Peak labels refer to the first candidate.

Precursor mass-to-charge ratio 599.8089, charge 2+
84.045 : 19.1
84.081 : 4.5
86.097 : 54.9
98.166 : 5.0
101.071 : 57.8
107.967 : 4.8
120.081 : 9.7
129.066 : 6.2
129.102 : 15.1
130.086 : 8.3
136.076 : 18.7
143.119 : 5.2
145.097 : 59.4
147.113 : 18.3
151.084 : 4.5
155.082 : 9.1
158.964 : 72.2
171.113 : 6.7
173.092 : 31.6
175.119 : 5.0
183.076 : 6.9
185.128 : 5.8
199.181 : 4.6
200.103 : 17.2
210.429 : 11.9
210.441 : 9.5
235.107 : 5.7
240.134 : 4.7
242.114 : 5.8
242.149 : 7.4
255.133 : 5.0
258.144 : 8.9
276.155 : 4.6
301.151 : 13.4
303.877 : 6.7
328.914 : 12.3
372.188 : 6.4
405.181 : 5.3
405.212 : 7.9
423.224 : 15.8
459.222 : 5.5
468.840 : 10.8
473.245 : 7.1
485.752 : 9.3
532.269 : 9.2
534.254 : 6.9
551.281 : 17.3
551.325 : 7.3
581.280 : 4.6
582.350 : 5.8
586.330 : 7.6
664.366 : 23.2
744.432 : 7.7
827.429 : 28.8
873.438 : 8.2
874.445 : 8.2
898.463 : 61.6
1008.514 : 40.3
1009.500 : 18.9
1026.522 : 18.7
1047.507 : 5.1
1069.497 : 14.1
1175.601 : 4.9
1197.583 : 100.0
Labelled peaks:
y(1) 147.113
y(2) 276.155
y(3) 423.224
y(4) 551.281
y(5) 664.366
y(6) 827.429
y(7) 898.463
y(8) 1026.522
b(2) 173.092
b(3) 301.151
b(4) 372.188
y(1)-18 129.102
y(1)-17 130.086
y(2)-18 258.144
y(3)-18 405.212
y(4)-17 534.254
y(8)-18 1008.514
y(8)-17 1009.500
b(2)-18 155.082
a(2) 145.097
internal AQ 200.103
internal AY 235.107
internal LQ 242.149
E-18 immonium 84.045
K-17 immonium 84.081
L/I immonium 86.097
Q immonium 101.071
F immonium 120.081
Y immonium 136.076
Proposed sequence: TAQAYLQFEK (0.99)
Elemental formula: C55H83N13O17
Calculated mass: 1197.6030 Da
Precursor error: +0.2 ppm
Explained intensity: 60%
Backbone bonds with an ion: 8 of 9
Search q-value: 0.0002
Residues whose order the peaks leave open: T1-A2

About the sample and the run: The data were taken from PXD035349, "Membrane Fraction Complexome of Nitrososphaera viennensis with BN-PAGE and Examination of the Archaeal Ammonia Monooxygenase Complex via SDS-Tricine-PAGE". This one is from Nitrososphaera viennensis EN76. Sample conditions: strain: EN76; material: membrane fraction; medium: freshwater medium with ammonium chloride and pyruvate; setting: continuous bioreactor culture; extract: n-dodecyl-beta-D-maltoside solubilised membrane proteins, gel bands. Protease for the digest: trypsin. Instrument of acquisition: Q Exactive HF. Where isotope peaks gave a fragment's charge, it was converted to its singly charged m/z.